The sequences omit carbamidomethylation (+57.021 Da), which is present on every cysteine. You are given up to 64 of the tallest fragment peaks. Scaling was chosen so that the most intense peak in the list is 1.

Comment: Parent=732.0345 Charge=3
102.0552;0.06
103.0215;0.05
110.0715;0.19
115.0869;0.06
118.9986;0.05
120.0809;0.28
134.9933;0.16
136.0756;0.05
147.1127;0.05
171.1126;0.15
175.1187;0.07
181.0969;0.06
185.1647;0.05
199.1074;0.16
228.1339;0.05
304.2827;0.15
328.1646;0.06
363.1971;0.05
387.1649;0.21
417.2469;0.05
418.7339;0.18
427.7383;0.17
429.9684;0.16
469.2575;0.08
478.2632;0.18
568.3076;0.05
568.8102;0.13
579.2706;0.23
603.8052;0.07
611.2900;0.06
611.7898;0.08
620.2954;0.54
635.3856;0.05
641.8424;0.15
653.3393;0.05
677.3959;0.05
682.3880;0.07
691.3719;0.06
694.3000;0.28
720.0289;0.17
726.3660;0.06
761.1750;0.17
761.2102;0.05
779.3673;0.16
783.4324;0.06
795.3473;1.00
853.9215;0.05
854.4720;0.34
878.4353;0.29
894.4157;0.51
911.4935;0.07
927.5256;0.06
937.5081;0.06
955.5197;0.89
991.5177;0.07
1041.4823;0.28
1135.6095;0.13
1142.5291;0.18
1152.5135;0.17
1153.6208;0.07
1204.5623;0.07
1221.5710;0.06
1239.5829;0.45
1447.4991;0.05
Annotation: {"175.1187": "y1 +R", "363.1971": "y3 +ST", "579.2706": "y5 +SE", "694.3000": "y6 +D", "795.3473": "y7 +T", "894.4157": "y8 +V", "1041.4823": "y9 +F", "1142.5291": "y10 +T", "1239.5829": "y11 +P", "620.2954": "y11 2+", "682.3880": "b6", "783.4324": "b7 +T", "854.4720": "b8 +A", "427.7383": "b8 2+", "955.5197": "b9 +T", "478.2632": "b9 2+", "1153.6208": "b11 +PT", "1221.5710": "y11-H2O", "611.2900": "y11-H2O 2+", "418.7339": "b8-H2O 2+", "937.5081": "b9-H2O", "469.2575": "b9-H2O 2+", "1135.6095": "b11-H2O", "568.3076": "b11-H2O 2+", "641.8424": "b12-H2O 2+", "691.3719": "b13-H2O 2+", "927.5256": "a9", "726.3660": "p-NH3 3+", "171.1126": "internal TP-CO", "181.0969": "internal TP-H2O", "199.1074": "internal TP", "102.0552": "immonium E", "120.0809": "immonium F", "611.7898": "y11-H2O 2+ isotope"}
Sequences that fit: {"DLRSPLTATPTFVTDSESTR": "confident, 99%"}
Mods: none | Chemical formula: C93H152N26O35 | Share of listed intensity explained: 70% | Species: Homo sapiens | Measured neutral mass: 2193.082 Da

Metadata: The sample was prepared from Homo sapiens. Conditions of this sample: strain: U2OS; material: cells; extract: SUMO-modified peptides enriched; method: Q Exactive HF, unfractionated; fraction: unfractionated. Digestion: trypsin. Fragmentation mode: HCD.